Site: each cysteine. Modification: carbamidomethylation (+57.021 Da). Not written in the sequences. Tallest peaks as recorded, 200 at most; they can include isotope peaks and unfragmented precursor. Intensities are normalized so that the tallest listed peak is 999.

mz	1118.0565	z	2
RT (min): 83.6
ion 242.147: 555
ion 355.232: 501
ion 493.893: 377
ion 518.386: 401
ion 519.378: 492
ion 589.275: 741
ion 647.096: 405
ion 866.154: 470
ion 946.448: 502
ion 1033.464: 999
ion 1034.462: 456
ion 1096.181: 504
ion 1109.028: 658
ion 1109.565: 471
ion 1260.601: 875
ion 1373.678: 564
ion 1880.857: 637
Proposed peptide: QLLTDGSFLNLSDELCQGPK
Conf.: 90%
Precursor error: +4.3 ppm
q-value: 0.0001
Protein match: ADAMTS-like 3 (Adamtsl3, G3UXC7)
Residues the ladder does not order: Q1-L2, T4-F8, N10-L11, D13-L15, C16-K20
What each peak is: 589.28 [y5], 946.45 [y8], 1033.46 [y9], 1260.60 [y11], 1373.68 [y12], 1880.86 [y17], 242.15 [b2], 355.23 [b3], 1109.03 [precursor-H2O^2+], 1034.46 [y9 13C]

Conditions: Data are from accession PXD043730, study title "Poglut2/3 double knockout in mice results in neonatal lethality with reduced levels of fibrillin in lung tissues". The sample analysed here came from Mus musculus. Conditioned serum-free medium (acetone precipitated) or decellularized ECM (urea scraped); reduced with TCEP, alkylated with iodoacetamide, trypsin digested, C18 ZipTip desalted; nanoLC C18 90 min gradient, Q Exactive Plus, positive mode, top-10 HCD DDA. Proteins were subjected to digestion with trypsin. MS2 fragmentation method: HCD.